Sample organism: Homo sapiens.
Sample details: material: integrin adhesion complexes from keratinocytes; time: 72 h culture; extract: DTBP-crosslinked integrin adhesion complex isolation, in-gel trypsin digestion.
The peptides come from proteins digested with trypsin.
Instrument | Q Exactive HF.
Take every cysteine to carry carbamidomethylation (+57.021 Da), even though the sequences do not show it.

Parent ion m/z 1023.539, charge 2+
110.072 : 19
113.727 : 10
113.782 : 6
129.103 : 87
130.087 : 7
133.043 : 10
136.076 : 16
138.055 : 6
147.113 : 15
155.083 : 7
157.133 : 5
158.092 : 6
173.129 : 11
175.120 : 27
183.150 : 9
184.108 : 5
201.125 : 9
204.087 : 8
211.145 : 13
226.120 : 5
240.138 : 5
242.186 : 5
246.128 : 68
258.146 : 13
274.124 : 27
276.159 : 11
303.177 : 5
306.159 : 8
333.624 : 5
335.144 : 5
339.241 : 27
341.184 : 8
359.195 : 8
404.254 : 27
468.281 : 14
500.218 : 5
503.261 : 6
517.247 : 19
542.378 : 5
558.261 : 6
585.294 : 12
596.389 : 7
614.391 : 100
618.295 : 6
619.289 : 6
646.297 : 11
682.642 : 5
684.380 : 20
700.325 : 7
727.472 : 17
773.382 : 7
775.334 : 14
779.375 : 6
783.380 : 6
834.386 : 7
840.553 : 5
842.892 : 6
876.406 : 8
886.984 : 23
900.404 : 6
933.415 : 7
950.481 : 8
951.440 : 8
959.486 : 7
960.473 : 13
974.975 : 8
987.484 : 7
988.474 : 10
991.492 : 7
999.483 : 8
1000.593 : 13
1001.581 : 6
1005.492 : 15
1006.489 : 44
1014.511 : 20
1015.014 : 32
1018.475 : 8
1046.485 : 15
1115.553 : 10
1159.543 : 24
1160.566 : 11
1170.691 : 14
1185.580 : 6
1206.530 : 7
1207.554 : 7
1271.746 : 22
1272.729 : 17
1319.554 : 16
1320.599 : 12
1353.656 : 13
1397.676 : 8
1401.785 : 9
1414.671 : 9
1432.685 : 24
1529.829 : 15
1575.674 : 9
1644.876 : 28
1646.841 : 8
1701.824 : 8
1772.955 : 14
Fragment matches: 147.113 -> y1; 276.159 -> y2; 404.254 -> y3; 614.391 -> y5; 727.472 -> y6; 840.553 -> y7; 1000.593 -> y8; 1170.691 -> y10; 1271.746 -> y11; 1529.829 -> y13; 1644.876 -> y14; 1772.955 -> y15; 886.984 -> y15^2; 274.124 -> b2; 517.247 -> b4; 646.297 -> b5; 775.334 -> b6; 933.415 -> b8; 1046.485 -> b9; 1206.530 -> b10; 1432.685 -> b12; 950.481 -> b16^2; 129.103 -> y1-H2O; 130.087 -> y1-NH3; 258.146 -> y2-H2O; 596.389 -> y5-H2O; 500.218 -> b4-NH3; 1414.671 -> b12-H2O; 133.043 -> a1; 246.128 -> a2; 618.295 -> a5; 1015.014 -> parent-NH3^2; 183.150 -> int. LP-CO; 211.145 -> int. LP; 242.186 -> int. IK; 339.241 -> int. PLK; 468.281 -> int. PLKE
Match: CIKDEETGLCLLPLKEK
Posterior probability: 99%
Close rivals: n/a
Molecular formula: C88H152N22O29S2 | Share of listed intensity explained: 55% | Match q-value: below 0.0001 | Precursor neutral mass: 2045.063 Da